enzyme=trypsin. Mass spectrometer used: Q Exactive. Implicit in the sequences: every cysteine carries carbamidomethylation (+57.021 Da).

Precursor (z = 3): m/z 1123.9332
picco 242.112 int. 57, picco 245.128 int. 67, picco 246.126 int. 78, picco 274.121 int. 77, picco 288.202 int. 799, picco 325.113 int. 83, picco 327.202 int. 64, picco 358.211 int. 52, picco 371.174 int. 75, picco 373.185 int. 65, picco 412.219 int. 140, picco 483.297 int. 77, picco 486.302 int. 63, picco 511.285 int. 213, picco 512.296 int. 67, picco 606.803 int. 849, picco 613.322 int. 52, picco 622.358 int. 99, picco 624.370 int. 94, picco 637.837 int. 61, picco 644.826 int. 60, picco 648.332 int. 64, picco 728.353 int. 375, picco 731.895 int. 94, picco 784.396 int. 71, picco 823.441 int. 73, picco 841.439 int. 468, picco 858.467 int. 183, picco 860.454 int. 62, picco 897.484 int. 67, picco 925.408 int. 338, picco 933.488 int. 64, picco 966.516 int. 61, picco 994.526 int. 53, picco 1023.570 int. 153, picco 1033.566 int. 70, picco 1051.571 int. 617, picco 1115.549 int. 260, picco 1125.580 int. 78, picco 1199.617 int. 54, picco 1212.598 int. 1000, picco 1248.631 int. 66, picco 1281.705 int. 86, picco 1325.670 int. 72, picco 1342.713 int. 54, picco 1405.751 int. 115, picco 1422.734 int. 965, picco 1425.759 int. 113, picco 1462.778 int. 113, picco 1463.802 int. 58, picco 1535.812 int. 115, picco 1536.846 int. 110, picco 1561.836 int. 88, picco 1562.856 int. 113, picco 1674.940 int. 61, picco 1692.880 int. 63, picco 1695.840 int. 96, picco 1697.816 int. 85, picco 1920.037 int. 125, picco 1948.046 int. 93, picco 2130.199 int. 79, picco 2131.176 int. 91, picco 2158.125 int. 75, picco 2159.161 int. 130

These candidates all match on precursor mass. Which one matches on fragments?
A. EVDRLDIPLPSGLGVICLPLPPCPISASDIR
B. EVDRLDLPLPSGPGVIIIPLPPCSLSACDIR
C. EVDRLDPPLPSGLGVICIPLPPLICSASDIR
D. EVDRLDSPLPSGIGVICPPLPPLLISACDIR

The answer is EVDRLDIPLPSGLGVICLPLPPCPISASDIR, option A.

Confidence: 0.99
Peak labels: y2 288.20, y6 648.33, y8 858.47, y10 1115.55, y11 1212.60, y11^2 606.80, y12 1325.67, y13 1422.73, y14 1535.81, y15 1695.84, b5 613.32, b6 728.35, b7 841.44, b9 1051.57, b13 1405.75, b14 1462.78, b14^2 731.90, b15 1561.84, b16 1674.94, b18 1948.05, b4-NH3^2 242.11, b7-H2O 823.44, b7-H2O^2 412.22, b9-H2O 1033.57, b12-H2O^2 637.84, int IC-CO 246.13, int IC 274.12, int GLGV 327.20, int CLP 371.17, int VIC 373.19, int PSGLGV 511.29